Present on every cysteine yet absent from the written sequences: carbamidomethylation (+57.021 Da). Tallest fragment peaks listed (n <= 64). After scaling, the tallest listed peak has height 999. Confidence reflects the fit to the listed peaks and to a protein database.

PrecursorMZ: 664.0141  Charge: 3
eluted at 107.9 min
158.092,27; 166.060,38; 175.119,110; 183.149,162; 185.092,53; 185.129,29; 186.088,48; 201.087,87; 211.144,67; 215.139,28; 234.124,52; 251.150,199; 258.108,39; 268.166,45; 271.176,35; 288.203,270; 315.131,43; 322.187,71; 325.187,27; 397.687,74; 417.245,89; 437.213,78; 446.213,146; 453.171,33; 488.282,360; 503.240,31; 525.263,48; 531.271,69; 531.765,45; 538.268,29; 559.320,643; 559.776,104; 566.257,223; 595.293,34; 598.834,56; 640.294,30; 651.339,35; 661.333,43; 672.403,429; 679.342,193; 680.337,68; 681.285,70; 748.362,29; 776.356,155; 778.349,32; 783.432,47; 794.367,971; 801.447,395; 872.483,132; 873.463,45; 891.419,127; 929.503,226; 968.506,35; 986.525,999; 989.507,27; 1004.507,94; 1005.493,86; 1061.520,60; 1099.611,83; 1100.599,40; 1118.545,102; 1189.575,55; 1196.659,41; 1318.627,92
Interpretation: IHADEIDPLGGAELAAELR (0.99)
Mods: none
Molecular formula: C86H140N24O30
Calculated monoisotopic mass: 1989.0167 Da
Mass error: +1.9 ppm
Protein: Imidazolonepropionase (hutI, A0ABN3ZFY3)
Protein's organism: Bacillus atrophaeus
Neutral mass: 1989.020 Da
Order not fixed by the main ion series: I1-H2
Identified fragments:
y10 986.525
b7 794.367
y5 559.320
y6 672.403
y7 801.447
y4 488.282
y2 288.203
y9 929.503
b5 566.257
b2 251.150
b6 679.342
internal-PL-CO 183.149
b7-H2O 776.356
b8^2+ 446.213
y8 872.483
b8 891.419
y1 175.119
b11^2+ 559.776
b11 1118.545
b9 1004.507
b13 1318.627
y3 417.245
internal-AE 201.087
y11 1099.611
b4 437.213
b7^2+ 397.687
b3 322.187
b10^2+ 531.271
internal-PL 211.144
b10 1061.520
y12^2+ 598.834
b12 1189.575
internal-GGA 186.088
internal-PLGGAE 525.263
y7-H2O 783.432
internal-PLG 268.166
b6-H2O 661.333
internal-GGAE 315.131
y12 1196.659
internal-GAE 258.108
y2-NH3 271.176
y10-H2O 968.506
b12^2+ 595.293
internal-HADE 453.171
internal-LA 185.129
y1-NH3 158.092
internal-PLGG 325.187

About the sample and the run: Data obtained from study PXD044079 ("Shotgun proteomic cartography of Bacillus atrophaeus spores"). The sample was taken from Bacillus atrophaeus ATCC 9372. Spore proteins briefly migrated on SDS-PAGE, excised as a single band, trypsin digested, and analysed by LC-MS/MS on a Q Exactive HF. Experimental condition: strain: ATCC 9372; material: spores; extract: SDS-PAGE single band, trypsin digest. Digestion was done with trypsin. Instrument = Q Exactive HF.